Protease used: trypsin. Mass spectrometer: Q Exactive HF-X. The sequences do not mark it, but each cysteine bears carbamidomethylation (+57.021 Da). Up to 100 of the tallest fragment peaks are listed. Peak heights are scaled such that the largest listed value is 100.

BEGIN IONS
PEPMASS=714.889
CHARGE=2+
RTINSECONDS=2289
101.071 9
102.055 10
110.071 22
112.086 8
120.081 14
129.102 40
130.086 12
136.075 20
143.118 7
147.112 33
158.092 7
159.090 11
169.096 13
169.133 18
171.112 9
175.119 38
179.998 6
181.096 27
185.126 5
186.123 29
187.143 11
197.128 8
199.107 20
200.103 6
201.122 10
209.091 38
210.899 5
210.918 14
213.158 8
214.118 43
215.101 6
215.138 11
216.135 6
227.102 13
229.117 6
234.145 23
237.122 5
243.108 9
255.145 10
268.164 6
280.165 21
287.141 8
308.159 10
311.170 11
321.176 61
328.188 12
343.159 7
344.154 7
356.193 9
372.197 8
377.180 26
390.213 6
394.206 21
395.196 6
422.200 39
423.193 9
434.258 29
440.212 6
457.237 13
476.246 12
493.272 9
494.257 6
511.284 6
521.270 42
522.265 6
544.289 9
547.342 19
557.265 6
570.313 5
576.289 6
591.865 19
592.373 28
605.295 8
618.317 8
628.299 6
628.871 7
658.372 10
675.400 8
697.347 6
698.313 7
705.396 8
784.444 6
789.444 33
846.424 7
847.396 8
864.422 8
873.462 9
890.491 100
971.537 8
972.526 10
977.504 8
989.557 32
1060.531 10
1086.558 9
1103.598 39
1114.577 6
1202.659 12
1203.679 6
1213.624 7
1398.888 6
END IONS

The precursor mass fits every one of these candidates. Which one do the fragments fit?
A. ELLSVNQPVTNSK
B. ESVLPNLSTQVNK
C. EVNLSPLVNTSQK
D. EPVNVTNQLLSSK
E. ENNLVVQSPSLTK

D.

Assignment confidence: 0.99
Peak assignments:
147.112	y1
234.145	y2
321.176	y3
434.258	y4
547.342	y5
675.400	y6
789.444	y7
890.491	y8
989.557	y9
1103.598	y10
1202.659	y11
227.102	b2
440.212	b4
129.102	y1-H2O
130.086	y1-NH3
216.135	y2-H2O
658.372	y6-NH3
873.462	y8-NH3
972.526	y9-NH3
209.091	b2-H2O
308.159	b3-H2O
422.200	b4-H2O
521.270	b5-H2O
864.422	b8-H2O
977.504	b9-H2O
102.055	a1
199.107	a2
169.133	int PV-CO
186.123	int VN-CO
197.128	int PV
201.122	int VT
214.118	int VN
243.108	int NQ
311.170	int PVN
344.154	int TNQ
356.193	int NQL
457.237	int TNQL
511.284	int PVNVT
101.071	imm Q